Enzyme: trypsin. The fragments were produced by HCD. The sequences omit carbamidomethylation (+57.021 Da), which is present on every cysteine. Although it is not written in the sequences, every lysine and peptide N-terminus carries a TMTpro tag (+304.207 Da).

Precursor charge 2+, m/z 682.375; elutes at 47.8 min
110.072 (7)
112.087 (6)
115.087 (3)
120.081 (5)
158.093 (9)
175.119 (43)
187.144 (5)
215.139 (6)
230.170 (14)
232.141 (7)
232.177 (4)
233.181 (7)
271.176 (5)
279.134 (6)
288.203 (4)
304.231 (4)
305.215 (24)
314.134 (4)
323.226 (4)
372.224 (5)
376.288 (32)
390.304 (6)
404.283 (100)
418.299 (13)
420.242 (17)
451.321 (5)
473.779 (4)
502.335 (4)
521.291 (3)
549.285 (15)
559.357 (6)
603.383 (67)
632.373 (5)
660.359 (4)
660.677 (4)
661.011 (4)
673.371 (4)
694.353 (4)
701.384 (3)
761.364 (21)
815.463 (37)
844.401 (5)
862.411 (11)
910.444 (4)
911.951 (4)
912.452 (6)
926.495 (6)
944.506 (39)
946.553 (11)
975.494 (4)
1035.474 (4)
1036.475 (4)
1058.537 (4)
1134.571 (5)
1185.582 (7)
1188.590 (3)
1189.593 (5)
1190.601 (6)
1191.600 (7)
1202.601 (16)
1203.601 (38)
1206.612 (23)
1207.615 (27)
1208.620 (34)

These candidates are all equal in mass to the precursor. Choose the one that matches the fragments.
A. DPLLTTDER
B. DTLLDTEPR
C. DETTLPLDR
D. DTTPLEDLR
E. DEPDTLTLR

(E)
Matches (b and y ions) = 3 for A, 4 for B, 5 for C, 5 for D and 11 for E.

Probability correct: 99%
Fragment matches: 112.09 -> imm(R-NH3), 158.09 -> y1-NH3, 175.12 -> y1, 271.18 -> y2-NH3, 288.20 -> y2, 305.22 -> cleaved tag, 314.13 -> PDT internal, 372.22 -> y3-NH3, 420.24 -> b1, 502.34 -> y4, 521.29 -> a2, 549.29 -> b2, 603.38 -> y5, 673.37 -> parent-H2O++, 701.38 -> y6-NH3, 761.36 -> b4, 815.46 -> y7, 844.40 -> b5-H2O, 862.41 -> b5, 926.50 -> y8-H2O, 944.51 -> y8, 975.49 -> b6, 1058.54 -> b7-H2O